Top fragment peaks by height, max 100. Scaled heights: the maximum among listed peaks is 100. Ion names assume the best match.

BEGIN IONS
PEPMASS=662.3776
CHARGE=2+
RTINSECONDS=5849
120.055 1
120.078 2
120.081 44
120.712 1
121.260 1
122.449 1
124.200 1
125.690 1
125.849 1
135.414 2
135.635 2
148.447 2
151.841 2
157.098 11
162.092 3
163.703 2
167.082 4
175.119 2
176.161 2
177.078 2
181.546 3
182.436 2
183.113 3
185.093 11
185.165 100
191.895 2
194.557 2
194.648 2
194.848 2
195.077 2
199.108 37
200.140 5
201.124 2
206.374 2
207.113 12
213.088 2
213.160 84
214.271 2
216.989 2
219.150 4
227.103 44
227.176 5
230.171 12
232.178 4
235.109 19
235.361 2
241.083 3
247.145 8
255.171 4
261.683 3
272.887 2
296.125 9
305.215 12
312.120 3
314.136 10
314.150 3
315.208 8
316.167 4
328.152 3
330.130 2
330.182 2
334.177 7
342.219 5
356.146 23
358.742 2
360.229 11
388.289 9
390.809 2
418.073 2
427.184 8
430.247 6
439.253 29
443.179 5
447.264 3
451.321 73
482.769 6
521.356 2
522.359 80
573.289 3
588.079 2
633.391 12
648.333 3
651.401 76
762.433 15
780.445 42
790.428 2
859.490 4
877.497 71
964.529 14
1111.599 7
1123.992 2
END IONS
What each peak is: [(451.321, "y1 +K(tmtpro)"), (522.359, "y2 +A"), (651.401, "y3 +E"), (780.445, "y4 +E"), (877.497, "y5 +P"), (439.253, "y5²⁺"), (964.529, "y6 +S"), (482.769, "y6²⁺"), (1111.599, "y7 +F"), (213.160, "b2 +IV"), (360.229, "b3 +F"), (447.264, "b4 +S"), (633.391, "y3-H2O"), (762.433, "y4-H2O"), (859.490, "y5-H2O"), (430.247, "y5-H2O²⁺"), (342.219, "b3-H2O"), (185.165, "a2"), (157.098, "int SP-CO"), (167.082, "int SP-H2O"), (185.093, "int SP"), (199.108, "int PE-CO"), (207.113, "int FS-CO"), (219.150, "int VF-CO"), (227.103, "int PE"), (235.109, "int FS"), (247.145, "int VF"), (296.125, "int SPE-H2O"), (312.120, "int EEA-H2O"), (314.136, "int SPE"), (316.167, "int VFS-H2O"), (330.130, "int EEA"), (334.177, "int VFS"), (356.146, "int PEE"), (427.184, "int PEEA"), (443.179, "int SPEE"), (120.081, "imm. F"), (305.215, "tag ion")]
Leading candidate: IVFSPEEAK(tmtpro) [very strong, 99%]
Modified residues: a TMTpro tag on K9
Chemical formula: C55[13C]7H99N11[15N]2O18
Error: -0.0 ppm
Share of listed intensity explained: 87%
Bond coverage: 7 of 8
Neutral mass: 1322.741 Da

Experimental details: Sampled organism(s): Mus musculus. Sample details: strain: Ts65Dn x B6C3F1 offspring; material: cerebral cortex synaptic fraction; extract: Triton-insoluble synaptic fraction. Digestion protease: trypsin. Instrument: Orbitrap Fusion.